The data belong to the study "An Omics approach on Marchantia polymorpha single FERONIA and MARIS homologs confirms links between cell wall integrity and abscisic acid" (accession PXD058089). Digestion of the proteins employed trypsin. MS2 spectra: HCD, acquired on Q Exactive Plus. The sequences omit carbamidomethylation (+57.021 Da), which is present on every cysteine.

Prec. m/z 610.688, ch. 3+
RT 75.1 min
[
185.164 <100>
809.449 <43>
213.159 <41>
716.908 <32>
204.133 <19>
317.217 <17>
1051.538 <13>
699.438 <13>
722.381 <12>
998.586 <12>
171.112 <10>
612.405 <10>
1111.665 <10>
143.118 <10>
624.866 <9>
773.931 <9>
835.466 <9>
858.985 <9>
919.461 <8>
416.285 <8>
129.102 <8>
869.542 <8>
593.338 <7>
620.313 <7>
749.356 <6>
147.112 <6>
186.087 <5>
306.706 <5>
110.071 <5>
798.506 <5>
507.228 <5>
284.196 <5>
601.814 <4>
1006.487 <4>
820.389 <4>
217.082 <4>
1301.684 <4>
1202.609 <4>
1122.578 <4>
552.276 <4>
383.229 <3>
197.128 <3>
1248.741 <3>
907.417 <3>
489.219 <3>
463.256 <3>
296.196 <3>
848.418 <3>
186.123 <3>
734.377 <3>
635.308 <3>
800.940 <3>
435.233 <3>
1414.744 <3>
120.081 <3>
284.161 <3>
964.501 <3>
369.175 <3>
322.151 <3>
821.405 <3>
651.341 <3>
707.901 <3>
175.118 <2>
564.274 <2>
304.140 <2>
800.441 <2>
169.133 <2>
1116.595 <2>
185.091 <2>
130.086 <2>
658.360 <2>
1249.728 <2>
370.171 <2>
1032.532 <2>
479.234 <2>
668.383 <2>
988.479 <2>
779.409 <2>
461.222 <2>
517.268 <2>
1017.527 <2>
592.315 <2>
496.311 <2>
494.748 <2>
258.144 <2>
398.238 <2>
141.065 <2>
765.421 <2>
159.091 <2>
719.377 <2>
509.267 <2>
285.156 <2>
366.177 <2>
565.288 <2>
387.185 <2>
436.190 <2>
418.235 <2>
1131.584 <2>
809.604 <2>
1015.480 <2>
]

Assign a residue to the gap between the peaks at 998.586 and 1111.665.
Here the gap is 113.079, a match for leucine or isoleucine (L/I) with its residue mass of 113.084.

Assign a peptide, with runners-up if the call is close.
LVANPSHLEAVSPVVIGK [firm, 99%]

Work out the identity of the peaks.
185.164 (a2) | 809.449 (y16++) | 213.159 (b2) | 716.908 (y14++) | 204.133 (y2) | 317.217 (y3) | 699.438 (y7) | 998.586 (y10) | 171.112 (internal VA) | 612.405 (y6) | 1111.665 (y11) | 143.118 (internal VA-CO) | 624.866 (y12++) | 773.931 (y15++) | 858.985 (y17++) | 416.285 (y4) | 129.102 (y1-H2O) | 869.542 (y9) | 147.112 (y1) | 186.087 (internal AN) | 306.706 (y6++) | 110.071 (imm. H) | 798.506 (y8) | 284.196 (b3) | 383.229 (internal VSPV) | 197.128 (internal PV) | 296.196 (internal PVV) | 186.123 (y2-H2O) | 635.308 (internal PSHLEA) | 800.940 (y16-NH3++) | 435.233 (internal PSHL) | 284.161 (internal VSP) | 322.151 (internal PSH) | 564.274 (internal PSHLE) | 304.140 (internal PSH-H2O) | 800.441 (y16-H2O++) | 169.133 (internal PV-CO) | 185.091 (internal PS) | 130.086 (y1-NH3) | 370.171 (internal ANPS) | 668.383 (y13++) | 258.144 (internal AVS) | 398.238 (b4) | 765.421 (y15-NH3++) | 719.377 (b7) | 285.156 (internal VAN) | 387.185 (internal EAVS) | 436.190 (internal NPSH)

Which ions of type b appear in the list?
b2, b3, b4 and b7.

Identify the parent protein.
2-oxoglutarate dehydrogenase, mitochondrial (AXG93_4188s1010, A0A176WDE6), residues 378 to 395.

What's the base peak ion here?
Peak at m/z 185.164, assigned a2: the first 2 residues (LV), charge 1+, minus CO.